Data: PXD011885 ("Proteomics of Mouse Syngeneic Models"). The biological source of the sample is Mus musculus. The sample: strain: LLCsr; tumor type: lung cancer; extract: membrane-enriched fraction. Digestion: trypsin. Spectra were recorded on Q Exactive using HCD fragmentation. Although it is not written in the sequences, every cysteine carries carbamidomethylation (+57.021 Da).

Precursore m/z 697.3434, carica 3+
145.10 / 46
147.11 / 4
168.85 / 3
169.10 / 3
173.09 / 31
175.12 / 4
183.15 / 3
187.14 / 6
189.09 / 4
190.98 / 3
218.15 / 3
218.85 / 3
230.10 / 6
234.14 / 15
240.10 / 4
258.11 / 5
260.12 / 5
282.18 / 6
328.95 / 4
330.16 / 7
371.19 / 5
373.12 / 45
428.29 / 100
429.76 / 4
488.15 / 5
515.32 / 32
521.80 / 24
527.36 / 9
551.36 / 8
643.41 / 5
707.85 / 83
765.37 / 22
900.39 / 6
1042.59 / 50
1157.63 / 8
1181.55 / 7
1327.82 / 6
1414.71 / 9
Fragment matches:
- 147.11: y(1) +K
- 234.14: y(2) +S
- 515.32: y(5) +PAI
- 643.41: y(6) +K
- 429.76: y(8) 2+ +SQ
- 1042.59: y(10) +PS
- 521.80: y(10) 2+
- 1414.71: y(13) +PCD
- 707.85: y(13) 2+
- 765.37: y(14) 2+ +D
- 173.09: b(2) +TA
- 260.12: b(3) +S
- 145.10: a(2)
- 169.10: PA internal
- 189.09: ST internal
- 282.18: PAI internal
- 330.16: TLD internal
- 373.12: DPC internal
- 488.15: DPCD internal
Assignment: TASSTLDPCDPSSQKPAISK [very strong]
Precursor error: +4.1 ppm
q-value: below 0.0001
Protein: Ribosomal RNA processing protein 1 homolog B (Rrp1b, Q91YK2)
Location: 549-568
Precursor neutral mass: 2089.008 Da